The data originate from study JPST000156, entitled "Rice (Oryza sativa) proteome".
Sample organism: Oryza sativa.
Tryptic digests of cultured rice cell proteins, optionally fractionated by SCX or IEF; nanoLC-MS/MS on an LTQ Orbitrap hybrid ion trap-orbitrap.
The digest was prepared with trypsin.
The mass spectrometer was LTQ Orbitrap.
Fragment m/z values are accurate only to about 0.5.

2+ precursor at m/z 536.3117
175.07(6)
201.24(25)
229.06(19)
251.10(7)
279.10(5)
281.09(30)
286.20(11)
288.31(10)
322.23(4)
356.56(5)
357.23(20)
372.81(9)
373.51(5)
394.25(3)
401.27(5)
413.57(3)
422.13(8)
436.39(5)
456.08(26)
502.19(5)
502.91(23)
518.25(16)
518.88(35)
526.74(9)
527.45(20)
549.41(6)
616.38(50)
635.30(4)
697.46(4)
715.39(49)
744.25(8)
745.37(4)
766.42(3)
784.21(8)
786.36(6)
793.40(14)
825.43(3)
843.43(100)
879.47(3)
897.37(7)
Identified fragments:
m/z 175.07: y1 +R
m/z 288.31: y2 +I
m/z 401.27: y3 +I
m/z 502.19: y4 +T
m/z 616.38: y5 +N
m/z 715.39: y6 +V
m/z 786.36: y7 +A
m/z 843.43: y8 +G
m/z 422.13: y8 2+
m/z 229.06: b2 +DI
m/z 286.20: b3 +G
m/z 357.23: b4 +A
m/z 456.08: b5 +V
m/z 784.21: b8 +NTI
m/z 897.37: b9 +I
m/z 697.46: y6-H2O
m/z 825.43: y8-H2O
m/z 766.42: b8-H2O
m/z 879.47: b9-H2O
m/z 201.24: a2
m/z 527.45: parent-H2O 2+
Match: DIGAVNTIIR (99%)
Calculated mass: 1070.6084 Da
Mass error: +0.4 ppm
Explained intensity: 67%
Cleavages seen: 8 of 9
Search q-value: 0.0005
Protein match: shikimate dehydrogenase (NADP(+)) (OsJ_36349, B9GDI1)
Residues: 331-340